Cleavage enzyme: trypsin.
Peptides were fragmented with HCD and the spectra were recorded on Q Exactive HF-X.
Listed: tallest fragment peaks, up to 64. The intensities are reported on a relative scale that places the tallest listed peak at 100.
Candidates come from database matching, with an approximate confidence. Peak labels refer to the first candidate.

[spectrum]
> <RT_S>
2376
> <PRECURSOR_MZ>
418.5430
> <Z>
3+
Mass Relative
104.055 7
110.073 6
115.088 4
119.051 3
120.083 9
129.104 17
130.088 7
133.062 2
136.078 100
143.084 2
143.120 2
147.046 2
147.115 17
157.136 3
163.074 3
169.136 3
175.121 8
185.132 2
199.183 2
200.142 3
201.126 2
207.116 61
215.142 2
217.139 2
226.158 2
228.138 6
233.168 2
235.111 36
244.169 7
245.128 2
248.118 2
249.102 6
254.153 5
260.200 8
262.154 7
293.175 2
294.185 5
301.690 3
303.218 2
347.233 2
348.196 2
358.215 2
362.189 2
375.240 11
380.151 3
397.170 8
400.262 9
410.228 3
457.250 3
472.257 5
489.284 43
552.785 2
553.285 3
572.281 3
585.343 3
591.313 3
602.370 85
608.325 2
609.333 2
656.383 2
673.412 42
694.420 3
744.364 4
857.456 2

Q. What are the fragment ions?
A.
y_1 +K: 147.115
y_2 +F: 294.185
y_3 +Y: 457.250
y_4 +D: 572.281
y_6 +AT: 744.364
y_7 +I: 857.456
b_3 +MQH: 397.170
y_1-H2O: 129.104
y_1-NH3: 130.088
y_9-H2O++: 552.785
y_9-NH3++: 553.285
internal TDY: 380.151
imm(M): 104.055
imm(H): 110.073
imm(F): 120.083
imm(Y): 136.078

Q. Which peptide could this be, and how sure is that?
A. MQHIATDYFK (99%)
Likely interfering peptide: YALNLSR, 2+, precursor 418.74. Ions: y_1 175.121, b_2 235.111, y_2 262.154, b_3 348.196, y_3 375.240, y_4 489.284, y_5 602.370, y_6 673.412